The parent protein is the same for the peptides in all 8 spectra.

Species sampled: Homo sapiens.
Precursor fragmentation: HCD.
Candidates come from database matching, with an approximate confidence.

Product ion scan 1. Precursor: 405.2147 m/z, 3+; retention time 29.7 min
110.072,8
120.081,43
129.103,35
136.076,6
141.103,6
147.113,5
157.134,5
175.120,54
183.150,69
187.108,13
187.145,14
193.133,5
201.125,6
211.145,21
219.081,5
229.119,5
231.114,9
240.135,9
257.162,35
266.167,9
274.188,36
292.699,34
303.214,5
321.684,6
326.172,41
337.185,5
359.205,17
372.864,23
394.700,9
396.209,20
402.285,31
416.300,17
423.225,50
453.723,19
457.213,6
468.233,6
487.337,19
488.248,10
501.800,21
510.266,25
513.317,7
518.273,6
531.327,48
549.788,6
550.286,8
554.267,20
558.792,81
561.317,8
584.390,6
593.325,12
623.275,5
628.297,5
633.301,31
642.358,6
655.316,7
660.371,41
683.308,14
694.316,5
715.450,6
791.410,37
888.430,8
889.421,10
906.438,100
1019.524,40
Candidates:
1. PPLDMEEKVR, 0.99
Marked peaks: y7 at 906.438 | y9²⁺ at 558.792 | PL-CO internal at 183.150 | y1 at 175.120 | b4 at 423.225 | y4 at 531.327 | PLD internal at 326.172 | y5 at 660.371 | y8 at 1019.524 | y6 at 791.410 | y2 at 274.188 | y2-NH3 at 257.162 | y3 at 402.285 | y8²⁺ at 510.266 | y9³⁺ at 372.864 | PL internal at 211.145 | y6²⁺ at 396.209 | b5 at 554.267 | y7²⁺ at 453.723 | b6 at 683.308 | y4²⁺ at 266.167 | y7-H2O at 888.430 | y9-H2O²⁺+i at 550.286 | a6 at 655.316 | y4-H2O at 513.317 | y5-H2O at 642.358 | LD-CO internal at 201.125 | y9-H2O²⁺ at 549.788 | y5-H2O²⁺ at 321.684 | PLDM internal at 457.213 | y3-NH3²⁺ at 193.133 | LD internal at 229.119

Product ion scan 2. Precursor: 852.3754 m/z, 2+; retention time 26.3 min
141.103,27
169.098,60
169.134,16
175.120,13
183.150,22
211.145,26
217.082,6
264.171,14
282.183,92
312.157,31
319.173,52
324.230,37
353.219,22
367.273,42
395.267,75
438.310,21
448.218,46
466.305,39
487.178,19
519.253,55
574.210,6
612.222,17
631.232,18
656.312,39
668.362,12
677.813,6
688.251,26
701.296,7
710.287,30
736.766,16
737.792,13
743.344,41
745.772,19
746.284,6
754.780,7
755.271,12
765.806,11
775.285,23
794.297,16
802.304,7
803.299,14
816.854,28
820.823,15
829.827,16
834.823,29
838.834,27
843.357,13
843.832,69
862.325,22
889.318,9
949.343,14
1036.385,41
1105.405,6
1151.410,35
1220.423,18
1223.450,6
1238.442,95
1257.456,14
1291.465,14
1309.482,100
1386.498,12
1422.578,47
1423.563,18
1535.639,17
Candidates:
1. APLLASDSSSSGGSHSED, 0.99
Marked peaks: y14 at 1309.482 | y13 at 1238.442 | b3 at 282.183 | b4 at 395.267 | b2 at 169.098 | y15 at 1422.578 | a4 at 367.273 | y11 at 1036.385 | b5 at 466.305 | PLL internal at 324.230 | y12 at 1151.410 | y17²⁺ at 816.854 | a2 at 141.103 | y7 at 688.251 | PL internal at 211.145 | y8 at 775.285 | y9 at 862.325 | PL-CO internal at 183.150 | a5 at 438.310 | y4 at 487.178 | y6 at 631.232 | y13-H2O at 1220.423 | y16 at 1535.639 | y14-H2O at 1291.465 | b3-H2O at 264.171 | y10 at 949.343 | p-H2O²⁺ at 843.357 | b7 at 668.362 | SE internal at 217.082 | y5 at 574.210 | b15²⁺ at 677.813

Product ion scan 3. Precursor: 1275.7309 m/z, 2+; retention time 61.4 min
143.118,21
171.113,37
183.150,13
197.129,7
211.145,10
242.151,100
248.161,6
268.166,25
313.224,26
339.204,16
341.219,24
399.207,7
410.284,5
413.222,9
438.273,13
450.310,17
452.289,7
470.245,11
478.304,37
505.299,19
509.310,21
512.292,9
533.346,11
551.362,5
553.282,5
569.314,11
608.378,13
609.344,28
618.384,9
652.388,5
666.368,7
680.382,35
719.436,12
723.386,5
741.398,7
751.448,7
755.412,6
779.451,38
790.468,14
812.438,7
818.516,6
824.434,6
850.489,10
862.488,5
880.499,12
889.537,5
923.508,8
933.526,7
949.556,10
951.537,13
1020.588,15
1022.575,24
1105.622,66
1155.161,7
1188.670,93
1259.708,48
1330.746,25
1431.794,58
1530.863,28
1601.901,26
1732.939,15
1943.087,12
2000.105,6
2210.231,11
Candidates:
1. AVAVPLGPIMAVTAAPAMVATLGTVTK, 0.99
Marked peaks: b3 at 242.151 | y12 at 1188.670 | y23²⁺ at 1105.622 | y15 at 1431.794 | y13 at 1259.708 | PLGPI internal at 478.304 | b2 at 171.113 | b17 at 1530.863 | PLGPIM internal at 609.344 | y17 at 1601.901 | a4 at 313.224 | AVP internal at 268.166 | y14 at 1330.746 | b4 at 341.219 | a2 at 143.118 | y5 at 505.299 | b11 at 1020.588 | y18 at 1732.939 | y8 at 790.468 | b5 at 438.273 | b7 at 608.378 | PL-CO internal at 183.150 | y20 at 1943.087 | y7 at 719.436 | y23 at 2210.231 | b6-H2O at 533.346 | PAMVA internal at 470.245 | b10 at 949.556 | PL internal at 211.145 | PIMA internal at 413.222 | PIMAV internal at 512.292 | y6 at 618.384 | y19²⁺ at 923.508 | VP internal at 197.129 | y24²⁺ at 1155.161 | GPIM internal at 399.207 | y21 at 2000.105 | y2 at 248.161 | b9 at 818.516 | y9 at 889.537 | b6 at 551.362

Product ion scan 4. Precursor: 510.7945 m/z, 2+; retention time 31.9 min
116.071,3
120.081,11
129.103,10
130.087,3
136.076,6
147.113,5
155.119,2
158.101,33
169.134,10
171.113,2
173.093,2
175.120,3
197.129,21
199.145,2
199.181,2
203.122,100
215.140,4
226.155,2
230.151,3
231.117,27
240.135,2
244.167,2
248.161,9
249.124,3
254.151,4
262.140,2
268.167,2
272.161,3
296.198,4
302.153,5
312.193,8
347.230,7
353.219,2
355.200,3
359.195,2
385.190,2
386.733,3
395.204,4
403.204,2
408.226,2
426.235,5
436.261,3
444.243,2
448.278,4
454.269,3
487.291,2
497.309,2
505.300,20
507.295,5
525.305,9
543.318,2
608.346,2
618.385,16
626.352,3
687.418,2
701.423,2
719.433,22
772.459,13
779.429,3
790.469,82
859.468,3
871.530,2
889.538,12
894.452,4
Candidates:
1. MVATLGTVTK, 0.99
Marked peaks: a2 at 203.122 | y8 at 790.469 | b2 at 231.117 | y7 at 719.433 | TL-H2O internal at 197.129 | y5 at 505.300 | y6 at 618.385 | y8-H2O at 772.459 | y9 at 889.538 | y1-H2O at 129.103 | y2 at 248.161 | y3 at 347.230 | b3 at 302.153 | y1 at 147.113 | y4 at 448.278 | TL internal at 215.140 | VAT-H2O internal at 254.151 | y1-NH3 at 130.087 | VAT internal at 272.161 | y2-H2O at 230.151 | y8-H2O²⁺ at 386.733 | y5-H2O at 487.291 | b4-H2O at 385.190 | y9-H2O at 871.530 | y7-H2O at 701.423 | AT internal at 173.093 | VA internal at 171.113 | GTVT internal at 359.195 | b4 at 403.204

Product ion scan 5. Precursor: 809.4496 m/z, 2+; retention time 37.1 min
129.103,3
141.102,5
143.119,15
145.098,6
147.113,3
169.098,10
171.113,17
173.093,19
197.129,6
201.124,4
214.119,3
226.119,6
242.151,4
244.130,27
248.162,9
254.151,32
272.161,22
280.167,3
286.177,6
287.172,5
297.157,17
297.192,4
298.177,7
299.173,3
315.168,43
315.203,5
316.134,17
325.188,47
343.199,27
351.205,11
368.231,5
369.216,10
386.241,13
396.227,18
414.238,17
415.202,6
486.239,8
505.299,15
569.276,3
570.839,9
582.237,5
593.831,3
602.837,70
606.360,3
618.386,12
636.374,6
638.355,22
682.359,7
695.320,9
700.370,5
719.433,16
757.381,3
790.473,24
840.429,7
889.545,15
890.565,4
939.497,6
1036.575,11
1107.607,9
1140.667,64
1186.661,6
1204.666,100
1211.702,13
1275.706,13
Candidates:
1. AVTAAPAM[+15.9949]VATLGTVTK, 0.99
Marked peaks: y12 at 1204.666 | y12²⁺ at 602.837 | y12-CH4SO at 1140.667 | b4-H2O at 325.188 | b3-H2O at 254.151 | b4 at 343.199 | TAA internal at 244.130 | y8 at 790.473 | b3 at 272.161 | y13²⁺ at 638.355 | TA internal at 173.093 | b5-H2O at 396.227 | PAM[+15.9949] internal at 316.134 | b2 at 171.113 | b5 at 414.238 | y7 at 719.433 | a2 at 143.119 | y9 at 889.545 | y5 at 505.299 | a5 at 386.241 | y13 at 1275.706 | y13-CH4SO at 1211.702 | y6 at 618.386 | y10 at 1036.575 | AP internal at 169.098 | y12-CH4SO²⁺ at 570.839 | y11 at 1107.607 | y2 at 248.162 | PAM[+15.9949]VA internal at 486.239 | PAM[+15.9949]V internal at 415.202 | TAA-H2O internal at 226.119 | y12-H2O at 1186.661 | ATL internal at 286.177 | TA-CO internal at 145.098 | a4 at 315.203 | AP-CO internal at 141.102 | VT internal at 201.124 | y1 at 147.113 | y1-H2O at 129.103 | y12-H2O²⁺ at 593.831 | y13-CH4SO²⁺ at 606.360

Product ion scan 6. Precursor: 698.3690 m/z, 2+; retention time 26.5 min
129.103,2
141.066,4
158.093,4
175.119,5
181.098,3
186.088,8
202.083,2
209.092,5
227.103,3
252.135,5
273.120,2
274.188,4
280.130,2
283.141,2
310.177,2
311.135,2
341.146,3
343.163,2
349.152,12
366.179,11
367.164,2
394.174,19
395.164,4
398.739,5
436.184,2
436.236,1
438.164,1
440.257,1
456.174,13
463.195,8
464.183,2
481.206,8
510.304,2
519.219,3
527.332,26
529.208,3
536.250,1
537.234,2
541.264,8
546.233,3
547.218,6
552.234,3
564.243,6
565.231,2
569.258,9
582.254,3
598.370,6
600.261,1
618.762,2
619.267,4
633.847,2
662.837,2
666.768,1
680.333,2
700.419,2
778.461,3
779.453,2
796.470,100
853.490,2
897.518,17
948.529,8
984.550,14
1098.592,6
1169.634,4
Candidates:
1. EPANSTPTAPGVVR, 0.99
Marked peaks: y8 at 796.470 | y5 at 527.332 | b4-H2O at 394.174 | y9 at 897.518 | y10 at 984.550 | AN internal at 186.088 | b5-H2O at 481.206 | y6 at 598.370 | y11 at 1098.592 | b2-H2O at 209.092 | y8²⁺ at 398.739 | y1 at 175.119 | y1-NH3 at 158.093 | y12 at 1169.634 | y2 at 274.188 | b2 at 227.103 | b6-H2O at 582.254 | y8-H2O at 778.461 | PAN internal at 283.141 | ANS internal at 273.120 | y5-NH3 at 510.304 | b3-H2O at 280.130 | NS internal at 202.083 | y13²⁺ at 633.847 | b6 at 600.261 | y9-H2O²⁺ at 440.257

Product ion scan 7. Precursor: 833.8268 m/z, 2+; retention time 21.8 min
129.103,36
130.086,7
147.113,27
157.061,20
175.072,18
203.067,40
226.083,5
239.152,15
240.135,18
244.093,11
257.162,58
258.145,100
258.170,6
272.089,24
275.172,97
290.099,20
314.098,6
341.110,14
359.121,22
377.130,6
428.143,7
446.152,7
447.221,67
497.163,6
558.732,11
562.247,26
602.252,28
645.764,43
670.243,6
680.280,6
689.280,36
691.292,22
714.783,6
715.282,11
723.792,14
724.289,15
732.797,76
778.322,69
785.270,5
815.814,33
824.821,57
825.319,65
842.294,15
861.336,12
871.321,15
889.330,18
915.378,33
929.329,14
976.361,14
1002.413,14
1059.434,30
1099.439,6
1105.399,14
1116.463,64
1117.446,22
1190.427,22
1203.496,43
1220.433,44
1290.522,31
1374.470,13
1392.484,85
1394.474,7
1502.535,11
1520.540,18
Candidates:
1. SDSSSSGGSHSEDGDQK, 0.99
Marked peaks: y2-NH3 at 258.145 | y2 at 275.172 | b15 at 1392.484 | y15²⁺ at 732.797 | y7 at 778.322 | y4 at 447.221 | p-NH3²⁺ at 825.319 | y11 at 1116.463 | y2-H2O at 257.162 | p-H2O²⁺ at 824.821 | b13 at 1220.433 | y12 at 1203.496 | y13²⁺ at 645.764 | b2 at 203.067 | y1-H2O at 129.103 | y14²⁺ at 689.280 | y8 at 915.378 | y13 at 1290.522 | y10 at 1059.434 | y12²⁺ at 602.252 | y1 at 147.113 | y5 at 562.247 | b3-H2O at 272.089 | y6 at 691.292 | b4-H2O at 359.121 | b3 at 290.099 | a2 at 175.072 | b16 at 1520.540 | b10 at 889.330 | y15-NH3²⁺ at 724.289 | b10-H2O at 871.321 | b12 at 1105.399 | y9 at 1002.413 | b11 at 976.361 | y15-H2O²⁺ at 723.792 | b15-H2O at 1374.470 | a10 at 861.336 | y11²⁺ at 558.732 | b16-H2O at 1502.535 | DQ internal at 244.093 | y1-NH3 at 130.086 | b5-H2O at 446.152 | y14-H2O²⁺ at 680.280 | y11-NH3 at 1099.439 | b4 at 377.130

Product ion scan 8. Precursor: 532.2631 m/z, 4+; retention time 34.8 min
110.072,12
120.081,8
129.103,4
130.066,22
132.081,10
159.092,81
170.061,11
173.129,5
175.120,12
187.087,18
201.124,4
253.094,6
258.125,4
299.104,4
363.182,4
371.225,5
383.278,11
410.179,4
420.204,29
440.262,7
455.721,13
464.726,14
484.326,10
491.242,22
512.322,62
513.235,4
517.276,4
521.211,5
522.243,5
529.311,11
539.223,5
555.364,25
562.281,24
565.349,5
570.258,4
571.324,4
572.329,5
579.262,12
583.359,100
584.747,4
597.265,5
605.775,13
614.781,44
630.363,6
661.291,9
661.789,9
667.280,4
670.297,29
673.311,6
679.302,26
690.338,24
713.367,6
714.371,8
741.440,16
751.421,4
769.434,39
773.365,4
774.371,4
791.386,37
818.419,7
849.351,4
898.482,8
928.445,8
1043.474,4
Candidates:
1. RILEAWEANDHTQAAGGMR, 0.99
Marked peaks: b5 at 583.359 | W immonium at 159.092 | b4 at 512.322 | y12²⁺ at 614.781 | b6 at 769.434 | y8 at 791.386 | y4 at 420.204 | y13-H2O²⁺ at 670.297 | y13²⁺ at 679.302 | a5 at 555.364 | y7 at 690.338 | y6 at 562.281 | y5 at 491.242 | a6 at 741.440 | y9²⁺ at 464.726 | y9-H2O²⁺ at 455.721 | y12-H2O²⁺ at 605.775 | y11²⁺ at 579.262 | y1 at 175.120 | H immonium at 110.072 | b3 at 383.278 | a4 at 484.326 | y9 at 928.445 | b7 at 898.482 | y7-NH3 at 673.311 | DH internal at 253.094 | y10²⁺ at 522.243 | b5-H2O at 565.349 | y11-H2O²⁺ at 570.258 | AW internal at 258.125 | b6-H2O at 751.421 | y3 at 363.182 | y10-H2O²⁺ at 513.235 | y10 at 1043.474

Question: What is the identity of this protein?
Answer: Serine/threonine-protein phosphatase 6 regulatory subunit 2 (PPP6R2, O75170).

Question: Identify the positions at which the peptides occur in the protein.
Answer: PPLDMEEKVR (65-74), RILEAWEANDHTQAAGGMR (455-473), EPANSTPTAPGVVR (719-732), APLLASDSSSSGGSHSED (815-832), SDSSSSGGSHSEDGDQK (820-836), AVAVPLGPIMAVTAAPAMVATLGTVTK (923-949), AVTAAPAMVATLGTVTK (933-949), MVATLGTVTK (940-949).

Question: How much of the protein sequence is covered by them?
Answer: Residue count: 92 covered of 966 total (10%).